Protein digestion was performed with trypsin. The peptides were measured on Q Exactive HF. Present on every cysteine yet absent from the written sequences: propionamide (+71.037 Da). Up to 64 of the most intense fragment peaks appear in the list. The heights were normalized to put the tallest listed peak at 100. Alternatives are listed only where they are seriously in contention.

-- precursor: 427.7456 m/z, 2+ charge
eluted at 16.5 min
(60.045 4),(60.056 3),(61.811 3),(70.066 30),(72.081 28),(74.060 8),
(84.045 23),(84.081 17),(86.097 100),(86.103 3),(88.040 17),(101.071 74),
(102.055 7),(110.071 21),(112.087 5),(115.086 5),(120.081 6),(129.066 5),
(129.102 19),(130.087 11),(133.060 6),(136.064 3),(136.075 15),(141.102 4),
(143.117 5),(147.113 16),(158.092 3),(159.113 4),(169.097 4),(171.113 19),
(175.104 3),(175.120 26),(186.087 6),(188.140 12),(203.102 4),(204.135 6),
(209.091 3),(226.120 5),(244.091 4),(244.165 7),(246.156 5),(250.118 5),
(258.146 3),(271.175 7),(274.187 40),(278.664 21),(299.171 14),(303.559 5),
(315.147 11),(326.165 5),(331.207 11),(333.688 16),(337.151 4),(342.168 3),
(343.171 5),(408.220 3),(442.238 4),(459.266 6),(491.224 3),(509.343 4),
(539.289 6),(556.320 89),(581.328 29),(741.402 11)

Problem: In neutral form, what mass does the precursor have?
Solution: 853.477 Da, which is the difference m/z − 1.00728 multiplied by 2.

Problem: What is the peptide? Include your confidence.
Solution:
1. LGQPQGVR (prob. 99%)

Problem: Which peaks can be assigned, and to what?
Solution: {"imm. L/I": 86.097, "y5": 556.320, "imm. Q": 101.071, "y2": 274.187, "imm. P": 70.066, "imm. V": 72.081, "y1": 175.120, "imm. Q-NH3": 84.045, "y5++": 278.664, "b2": 171.113, "b3": 299.171, "y7": 741.402, "y3": 331.207, "a3": 271.175, "internal GQ": 186.087, "y5-NH3": 539.289, "y4": 459.266, "internal QP": 226.120, "imm. R-NH3": 112.087, "a2": 143.117, "y4-NH3": 442.238, "y1-NH3": 158.092}

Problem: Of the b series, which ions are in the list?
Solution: b2 and b3.

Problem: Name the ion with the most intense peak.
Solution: Ion imm. L/I is the peak at m/z 86.097: the immonium ion of leucine or isoleucine.

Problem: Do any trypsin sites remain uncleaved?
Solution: Zero missed sites.

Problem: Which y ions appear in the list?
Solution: y1, y2, y3, y4, y5 and y7.